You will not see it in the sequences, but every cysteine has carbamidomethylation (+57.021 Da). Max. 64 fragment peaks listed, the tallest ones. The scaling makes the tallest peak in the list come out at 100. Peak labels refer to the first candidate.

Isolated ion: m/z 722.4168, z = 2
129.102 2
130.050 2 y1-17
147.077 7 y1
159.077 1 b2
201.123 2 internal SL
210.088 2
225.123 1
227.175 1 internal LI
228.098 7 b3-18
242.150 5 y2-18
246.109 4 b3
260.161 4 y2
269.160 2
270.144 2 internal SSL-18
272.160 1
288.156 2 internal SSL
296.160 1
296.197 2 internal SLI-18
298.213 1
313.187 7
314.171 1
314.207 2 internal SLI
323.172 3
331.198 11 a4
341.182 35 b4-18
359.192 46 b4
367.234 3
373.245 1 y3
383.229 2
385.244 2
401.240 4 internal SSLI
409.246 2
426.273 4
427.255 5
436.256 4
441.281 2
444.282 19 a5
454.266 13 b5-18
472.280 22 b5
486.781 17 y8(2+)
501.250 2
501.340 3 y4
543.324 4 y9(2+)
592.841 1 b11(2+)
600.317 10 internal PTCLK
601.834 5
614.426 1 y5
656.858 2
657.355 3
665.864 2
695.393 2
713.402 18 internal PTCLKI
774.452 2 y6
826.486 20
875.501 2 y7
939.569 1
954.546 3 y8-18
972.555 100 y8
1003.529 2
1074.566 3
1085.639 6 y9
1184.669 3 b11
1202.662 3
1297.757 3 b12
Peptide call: ASSLIPTCLKILQ
Conf.: 0.99
PTMs: only the fixed ones
Matched intensity: 80%
Neutral mass: 1442.819 Da
Residues whose order the peaks leave open: A1-S2

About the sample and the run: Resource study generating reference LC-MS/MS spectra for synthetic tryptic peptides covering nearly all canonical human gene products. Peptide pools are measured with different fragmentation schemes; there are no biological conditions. Sample details: run type: standard. The spectra were recorded with HCD fragmentation. Origin: chemical peptide synthesis.